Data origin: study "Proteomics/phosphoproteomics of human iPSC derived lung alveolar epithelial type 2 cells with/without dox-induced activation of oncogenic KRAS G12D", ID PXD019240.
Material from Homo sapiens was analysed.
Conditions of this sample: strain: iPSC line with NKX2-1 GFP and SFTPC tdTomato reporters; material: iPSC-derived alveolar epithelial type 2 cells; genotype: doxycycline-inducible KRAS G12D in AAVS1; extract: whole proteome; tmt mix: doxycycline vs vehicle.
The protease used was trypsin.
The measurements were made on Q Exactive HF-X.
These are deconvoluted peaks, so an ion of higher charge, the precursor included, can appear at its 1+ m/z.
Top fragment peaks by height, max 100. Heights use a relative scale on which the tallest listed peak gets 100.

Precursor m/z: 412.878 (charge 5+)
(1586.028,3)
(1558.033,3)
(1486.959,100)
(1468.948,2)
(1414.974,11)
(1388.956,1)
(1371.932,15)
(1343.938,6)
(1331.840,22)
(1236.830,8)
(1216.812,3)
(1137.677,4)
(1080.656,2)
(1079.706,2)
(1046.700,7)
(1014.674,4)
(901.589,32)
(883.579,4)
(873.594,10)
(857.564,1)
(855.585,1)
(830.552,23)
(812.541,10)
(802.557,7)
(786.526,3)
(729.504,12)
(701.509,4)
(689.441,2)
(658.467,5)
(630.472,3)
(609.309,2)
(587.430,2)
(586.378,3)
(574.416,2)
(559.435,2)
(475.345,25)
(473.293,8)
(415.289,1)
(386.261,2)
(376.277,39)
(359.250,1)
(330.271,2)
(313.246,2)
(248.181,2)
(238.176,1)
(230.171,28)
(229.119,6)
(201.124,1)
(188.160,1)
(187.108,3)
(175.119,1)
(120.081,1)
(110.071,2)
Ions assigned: y1 at 376.277, y2 at 475.345, y2²⁺ at 238.176, y3 at 574.416, y4 at 689.441, y5 at 1046.700, b1 at 587.430, b2 at 658.467, b3 at 729.504, b4 at 830.552, b5 at 901.589, b6 at 1014.674, b7 at 1371.932, b8 at 1486.959, b9 at 1586.028, y1-NH3 at 359.250, b4-H2O at 812.541, b5-H2O at 883.579, b8-H2O at 1468.948, a1 at 559.435, a2 at 630.472, a3 at 701.509, a4 at 802.557, a5 at 873.594, a7 at 1343.938, a9 at 1558.033, internal-K(tmt)D at 473.293, internal-LK(tmt)D at 586.378, whole tag at 230.171
Sequence: (tmt)-K(tmt)AATALK(tmt)DVVK(tmt), 99%
Calculated mass: 2059.3540 Da; Bond coverage: 10 of 10; Protein match: Protein disulfide-isomerase A6 (PDIA6, Q15084); Order taken from the database: none